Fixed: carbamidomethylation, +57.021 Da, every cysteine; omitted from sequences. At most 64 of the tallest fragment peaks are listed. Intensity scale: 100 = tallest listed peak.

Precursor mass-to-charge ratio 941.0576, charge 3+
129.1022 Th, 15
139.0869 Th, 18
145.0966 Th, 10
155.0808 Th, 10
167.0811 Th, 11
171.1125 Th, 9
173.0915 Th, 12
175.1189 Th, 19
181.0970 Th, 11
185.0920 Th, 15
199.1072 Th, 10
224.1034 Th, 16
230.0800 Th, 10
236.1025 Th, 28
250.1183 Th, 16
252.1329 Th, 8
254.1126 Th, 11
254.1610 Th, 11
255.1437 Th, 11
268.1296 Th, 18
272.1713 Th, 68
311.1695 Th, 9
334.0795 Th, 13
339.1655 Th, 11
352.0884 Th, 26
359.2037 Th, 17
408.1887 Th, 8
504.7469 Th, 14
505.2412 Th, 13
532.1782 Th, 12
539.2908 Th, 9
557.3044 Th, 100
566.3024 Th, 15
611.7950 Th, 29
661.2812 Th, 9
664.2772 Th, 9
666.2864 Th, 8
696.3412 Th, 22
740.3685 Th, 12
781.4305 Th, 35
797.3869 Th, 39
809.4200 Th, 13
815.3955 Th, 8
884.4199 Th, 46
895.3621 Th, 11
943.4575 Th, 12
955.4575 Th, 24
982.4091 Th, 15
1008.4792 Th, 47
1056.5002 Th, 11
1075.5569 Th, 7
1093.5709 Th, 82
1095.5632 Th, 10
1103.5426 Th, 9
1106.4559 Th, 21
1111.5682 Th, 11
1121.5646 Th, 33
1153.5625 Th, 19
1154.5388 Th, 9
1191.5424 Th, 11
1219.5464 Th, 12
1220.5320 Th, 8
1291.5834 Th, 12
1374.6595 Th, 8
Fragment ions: 175.12 = y1 | 272.17 = y2 | 359.20 = y3 | 557.30 = y5 | 895.36 = y9 | 982.41 = y10 | 173.09 = b2 | 664.28 = b6 | 1106.46 = b11 | 1219.55 = b12 | 254.16 = y2-H2O | 255.14 = y2-NH3 | 539.29 = y5-H2O | 740.37 = y8-H3PO4 | 797.39 = y9-H3PO4 | 884.42 = y10-H3PO4 | 955.46 = y11-H3PO4 | 1056.50 = y12-H3PO4 | 1153.56 = y13-H3PO4 | 661.28 = y14-NH3++ | 155.08 = b2-H2O | 566.30 = b6-H3PO4 | 1008.48 = b11-H3PO4 | 504.75 = b11-H3PO4++ | 1121.56 = b12-H3PO4 | 145.10 = a2 | 167.08 = int PS-H2O | 171.11 = int PT-CO | 181.10 = int PT-H2O | 185.09 = int PS | 199.11 = int PT | 334.08 = int PS(ph)S-H2O | 352.09 = int PS(ph)S
Interpretation: ATAS(ph)PRPSSGNIPS(ph)SPTASGGGS(ph)PTSPR
Confidence: 98%
Mods: phosphorylation on S4, phosphorylation on S14 and phosphorylation on S23 | Molecular formula: C105H176N35O50P3 | Theoretical neutral mass: 2820.1518 Da | Precursor mass error: -0.3 ppm | Explained intensity: 59% | Bonds covered: 10 of 27 | Protein match: Bridging integrator 2 (BIN2, Q9UBW5) | Residues: 422-449 | Species: Homo sapiens | Observed mass: 2820.151 Da | Order not fixed by the main ion series: A1-T2, A3-R6, P7-N11, P13-A18, G20-S23, P24-T25

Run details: The sample is from Homo sapiens. The sample: health: multiple myeloma; strain: MM.1S; extract: phosphopeptide enrichment (Fe3+-IMAC). The enzyme used for digestion was trypsin. Which instrument and fragmentation? Q Exactive Plus and HCD.